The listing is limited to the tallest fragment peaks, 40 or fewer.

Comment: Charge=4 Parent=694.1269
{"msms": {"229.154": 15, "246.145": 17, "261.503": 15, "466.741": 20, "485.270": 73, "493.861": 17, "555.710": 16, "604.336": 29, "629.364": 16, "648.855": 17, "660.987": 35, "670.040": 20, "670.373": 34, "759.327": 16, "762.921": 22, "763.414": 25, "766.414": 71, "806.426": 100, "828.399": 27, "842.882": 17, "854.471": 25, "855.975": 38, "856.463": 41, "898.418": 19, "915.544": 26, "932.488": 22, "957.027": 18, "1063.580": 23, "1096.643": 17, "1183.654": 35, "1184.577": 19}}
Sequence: KDGLAPPSPSLVSDLLSELHISEIQK [highly likely]
Modified residues: none | Elemental formula: C123H205N31O41 | Precursor error: -4.5 ppm | Intensity explained: 60% | Observed mass: 2772.478 Da
Peak identities:
b10-H2O^2: 466.741
b5: 485.270
y5: 604.336
y11^2: 648.855
y18^3: 670.040
y18^3+i: 670.373
y13^2: 762.921
b8: 766.414
y14^2: 806.426
y7: 854.471
y15^2: 855.975
b10-H2O: 932.488
b11: 1063.580
y10: 1183.654

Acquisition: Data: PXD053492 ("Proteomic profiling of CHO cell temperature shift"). Sample: Cricetulus griseus. The sample: strain: CHO-K1 (monoclonal antibody producing); material: cells; medium: SFM-II; treatment: 37 °C (no shift). Proteolysis: trypsin. Instrument: Orbitrap Eclipse (fragmentation by HCD).